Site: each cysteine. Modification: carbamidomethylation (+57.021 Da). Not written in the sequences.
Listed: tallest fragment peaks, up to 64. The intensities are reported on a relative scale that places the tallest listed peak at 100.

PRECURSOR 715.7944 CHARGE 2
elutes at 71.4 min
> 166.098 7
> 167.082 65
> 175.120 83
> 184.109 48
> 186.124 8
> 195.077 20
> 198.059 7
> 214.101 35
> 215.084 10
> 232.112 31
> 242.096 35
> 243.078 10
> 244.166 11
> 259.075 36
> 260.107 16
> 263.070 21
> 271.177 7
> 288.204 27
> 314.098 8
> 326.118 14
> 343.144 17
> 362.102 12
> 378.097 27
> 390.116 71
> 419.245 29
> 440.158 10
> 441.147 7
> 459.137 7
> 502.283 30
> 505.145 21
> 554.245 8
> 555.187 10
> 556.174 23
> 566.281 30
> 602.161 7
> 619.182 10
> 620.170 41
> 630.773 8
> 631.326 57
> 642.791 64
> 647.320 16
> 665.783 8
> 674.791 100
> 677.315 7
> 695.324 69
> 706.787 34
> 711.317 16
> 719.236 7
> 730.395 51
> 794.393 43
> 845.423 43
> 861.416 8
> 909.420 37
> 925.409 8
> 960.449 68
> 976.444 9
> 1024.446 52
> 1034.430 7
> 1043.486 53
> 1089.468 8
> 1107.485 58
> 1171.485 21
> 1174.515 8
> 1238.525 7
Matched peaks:
- 175.120: y1 +R
- 288.204: y2 +I
- 419.245: y3 +M
- 566.281: y4 +M(+15.99)
- 695.324: y5 +E
- 794.393: y6 +V
- 909.420: y7 +D
- 1024.446: y8 +D
- 1171.485: y9 +M(+15.99)
- 260.107: b2 +QM
- 271.177: y2-NH3
- 502.283: y4-CH4SO
- 631.326: y5-CH4SO
- 677.315: y5-H2O
- 730.395: y6-CH4SO
- 845.423: y7-CH4SO
- 960.449: y8-CH4SO
- 1107.485: y9-CH4SO
- 1238.525: y10-CH4SO
- 242.096: b2-H2O
- 243.078: b2-NH3
- 343.144: b3-CH4SO
- 390.116: b3-NH3
- 505.145: b4-NH3
- 619.182: b5-H2O
- 620.170: b5-NH3
- 719.236: b6-NH3
- 232.112: a2
- 706.787: parent-H2O^2
- 378.097: internal M(+15.99)DD
Best match: QMM(+15.99)DDVEM(+15.99)MIR (strong) or QMM(+15.99)DDVEMM(+15.99)IR (very weak)
The peaks do not settle the modification site.
PTMs: oxidation on M3 and oxidation on M8
Calculated monoisotopic mass: 1429.5710 Da
Intensity explained: 60%
Cleavages seen: 9 of 10
Observed mass: 1429.574 Da
Residues whose order the peaks leave open: Q1-M2

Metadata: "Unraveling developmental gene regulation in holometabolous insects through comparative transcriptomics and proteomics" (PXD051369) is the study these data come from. The sample comes from Bombyx mori. Recorded for this sample: material: whole animal; time: pupa, day 3 post-pupation; stage: pupa. Enzymatic digestion was performed using trypsin. Fragmentation: HCD; instrument: Orbitrap Exploris 480.